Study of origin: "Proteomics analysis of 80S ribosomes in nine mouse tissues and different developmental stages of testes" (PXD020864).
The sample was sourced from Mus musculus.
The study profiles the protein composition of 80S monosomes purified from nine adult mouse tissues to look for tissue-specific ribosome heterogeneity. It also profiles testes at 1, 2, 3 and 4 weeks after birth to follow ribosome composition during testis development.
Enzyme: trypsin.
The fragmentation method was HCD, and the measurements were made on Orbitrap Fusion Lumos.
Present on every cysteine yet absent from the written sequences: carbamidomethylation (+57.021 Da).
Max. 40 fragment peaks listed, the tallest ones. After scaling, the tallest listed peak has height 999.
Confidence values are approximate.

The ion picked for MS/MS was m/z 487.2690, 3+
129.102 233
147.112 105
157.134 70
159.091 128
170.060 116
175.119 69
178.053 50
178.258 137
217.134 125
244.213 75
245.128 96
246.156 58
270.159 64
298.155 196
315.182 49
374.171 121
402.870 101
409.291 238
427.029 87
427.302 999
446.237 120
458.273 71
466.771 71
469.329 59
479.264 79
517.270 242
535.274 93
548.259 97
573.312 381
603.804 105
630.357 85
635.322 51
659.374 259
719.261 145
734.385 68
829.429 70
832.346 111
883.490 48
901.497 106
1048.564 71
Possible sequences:
- WKPFEIPKASEK [highly likely, 90%]
Modifications: none | Calculated monoisotopic mass: 1458.7871 Da | Matched intensity: 31% | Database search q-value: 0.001 | Species: Mus musculus | Measured neutral mass: 1458.785 Da
Annotated peaks: {"y(10)²⁺": 573.312, "y(6)": 659.374, "y(1)-H2O": 129.102, "b(2)-NH3": 298.155, "imm W": 159.091, "int(PFE)": 374.171, "y(8)": 901.497, "y(1)": 147.112, "y(9)": 1048.564, "b(2)": 315.182, "y(8)-H2O": 883.490}
Likely interfering peptide: SSHYDELLAAEAR, charge 3, m/z 487.90; its peaks: y(1) 175.119, y(2) 246.156, y(4) 446.237, y(5) 517.270, y(6) 630.357, b(6) 719.261, b(7) 832.346